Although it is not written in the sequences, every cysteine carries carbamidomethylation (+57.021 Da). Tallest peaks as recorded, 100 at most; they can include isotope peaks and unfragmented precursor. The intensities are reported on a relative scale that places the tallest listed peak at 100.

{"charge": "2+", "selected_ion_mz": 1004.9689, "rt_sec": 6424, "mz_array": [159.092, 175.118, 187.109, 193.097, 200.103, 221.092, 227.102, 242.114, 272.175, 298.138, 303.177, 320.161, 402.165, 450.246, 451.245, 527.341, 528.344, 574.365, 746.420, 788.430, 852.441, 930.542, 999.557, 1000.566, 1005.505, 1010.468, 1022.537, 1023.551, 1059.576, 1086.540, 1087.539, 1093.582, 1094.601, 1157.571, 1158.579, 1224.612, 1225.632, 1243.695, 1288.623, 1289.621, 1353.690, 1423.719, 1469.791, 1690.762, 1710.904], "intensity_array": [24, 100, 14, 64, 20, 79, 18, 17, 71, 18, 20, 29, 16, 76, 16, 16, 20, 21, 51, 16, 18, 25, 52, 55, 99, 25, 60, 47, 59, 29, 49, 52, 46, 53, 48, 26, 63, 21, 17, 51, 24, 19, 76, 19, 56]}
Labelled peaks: 175.118: y1+, 303.177: y2+, 450.246: y3+, 852.441: y7+, 1086.540: y9+, 1157.571: y10+, 1288.623: y11+, 221.092: b2+, 320.161: b3+, 1022.537: y9-CH4SO+, 1093.582: y10-CH4SO+, 1224.612: y11-CH4SO+, 1423.719: y13-CH4SO+, 193.097: a2+, 402.165: int. SDAQ, 451.245: y3+ isotope, 1158.579: y10+ isotope
Assignment: GYVSDAQMASFAM(+15.99)AIFQR
Certainty: 99%
Elemental formula: C88H133N23O27S2; Explained intensity: 40%; Bond coverage: 9 of 17; Residues whose order the peaks leave open: G1-Y2, S4-Q7, S10-F11, A12-I15

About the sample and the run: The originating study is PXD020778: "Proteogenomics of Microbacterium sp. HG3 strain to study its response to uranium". The origin of the sample is Microbacterium sp. Sample conditions: strain: HG3. Enzyme used for proteolysis: trypsin. Mass spectrometer: Q Exactive HF.